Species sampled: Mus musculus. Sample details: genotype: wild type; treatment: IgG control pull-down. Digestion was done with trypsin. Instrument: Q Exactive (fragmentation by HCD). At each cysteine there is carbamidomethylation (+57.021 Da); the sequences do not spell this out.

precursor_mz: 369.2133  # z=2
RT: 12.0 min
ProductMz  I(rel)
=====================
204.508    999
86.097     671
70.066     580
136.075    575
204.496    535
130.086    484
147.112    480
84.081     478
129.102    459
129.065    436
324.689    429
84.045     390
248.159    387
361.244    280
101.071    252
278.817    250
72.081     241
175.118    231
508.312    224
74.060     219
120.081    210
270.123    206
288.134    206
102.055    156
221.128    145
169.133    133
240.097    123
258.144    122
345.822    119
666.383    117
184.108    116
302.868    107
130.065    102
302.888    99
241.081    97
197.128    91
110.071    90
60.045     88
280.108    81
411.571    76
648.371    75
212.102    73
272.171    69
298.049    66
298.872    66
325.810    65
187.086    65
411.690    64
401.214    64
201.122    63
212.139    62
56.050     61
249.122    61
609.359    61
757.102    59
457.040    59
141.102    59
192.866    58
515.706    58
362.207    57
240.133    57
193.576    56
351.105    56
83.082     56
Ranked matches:
#1 AGTFLTK 99%
Share of listed intensity explained: 43%
From protein: Laminin subunit alpha-2 (Lama2, Q60675)
Fragment matches: 147.11: y1, 248.16: y2, 361.24: y3, 508.31: y4, 609.36: y5, 666.38: y6, 129.07: b2, 129.10: y1-18, 130.09: y1-17, 648.37: y6-18, 324.69: y6-18^2, 212.10: b3-18, 101.07: a2, 362.21: int TFL, 74.06: imm. T, 84.08: imm. K-17, 86.10: imm. L/I, 120.08: imm. F